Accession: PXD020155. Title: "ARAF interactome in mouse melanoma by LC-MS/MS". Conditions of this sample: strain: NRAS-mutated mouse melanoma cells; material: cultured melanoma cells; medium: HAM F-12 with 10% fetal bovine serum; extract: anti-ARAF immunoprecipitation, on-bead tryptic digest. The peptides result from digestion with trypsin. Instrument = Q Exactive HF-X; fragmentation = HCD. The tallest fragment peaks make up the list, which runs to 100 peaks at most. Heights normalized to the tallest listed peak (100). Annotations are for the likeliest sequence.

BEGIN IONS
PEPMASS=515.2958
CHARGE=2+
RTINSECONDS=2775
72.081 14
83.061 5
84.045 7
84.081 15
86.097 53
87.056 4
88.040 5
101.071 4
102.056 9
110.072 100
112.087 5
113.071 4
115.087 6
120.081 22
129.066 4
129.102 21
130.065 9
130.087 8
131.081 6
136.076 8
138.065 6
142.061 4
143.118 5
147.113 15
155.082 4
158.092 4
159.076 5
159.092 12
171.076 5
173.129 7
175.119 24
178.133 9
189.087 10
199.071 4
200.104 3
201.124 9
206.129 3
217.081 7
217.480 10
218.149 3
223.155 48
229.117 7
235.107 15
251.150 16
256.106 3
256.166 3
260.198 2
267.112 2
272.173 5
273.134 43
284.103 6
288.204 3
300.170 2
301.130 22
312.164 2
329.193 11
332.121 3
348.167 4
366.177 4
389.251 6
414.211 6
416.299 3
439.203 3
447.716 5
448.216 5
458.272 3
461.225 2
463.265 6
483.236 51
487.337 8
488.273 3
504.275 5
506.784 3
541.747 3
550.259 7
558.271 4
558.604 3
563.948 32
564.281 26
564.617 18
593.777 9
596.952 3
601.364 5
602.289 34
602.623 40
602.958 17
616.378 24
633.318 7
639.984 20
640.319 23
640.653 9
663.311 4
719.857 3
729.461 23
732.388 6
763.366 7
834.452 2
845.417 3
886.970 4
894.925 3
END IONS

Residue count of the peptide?
Residue count: 8.

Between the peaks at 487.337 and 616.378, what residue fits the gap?
A difference of 129.041 is observed; it matches glutamate (E), residue mass 129.043.

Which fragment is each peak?
y1 +K (147.113); y3 +LR (416.299); y4 +A (487.337); y5 +E (616.378); y6 +I (729.461); y7^2 +W (458.272); b2 +NW (301.130); b3 +I (414.211); y1-H2O (129.102); y1-NH3 (130.087); b2-NH3 (284.103); a1 (87.056); a2 (273.134); precursor-NH3^2 (506.784); E-H2O immonium (84.045); K-NH3 immonium (84.081); L/I immonium (86.097); E immonium (102.056); R-NH3 immonium (112.087); W immonium (159.092)

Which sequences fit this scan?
{"NWIEALRK": "confident"}

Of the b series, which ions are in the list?
b2 and b3.

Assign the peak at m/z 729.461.
mz=729.461; ion=y6; description=the last 6 residues (IEALRK), charge 1+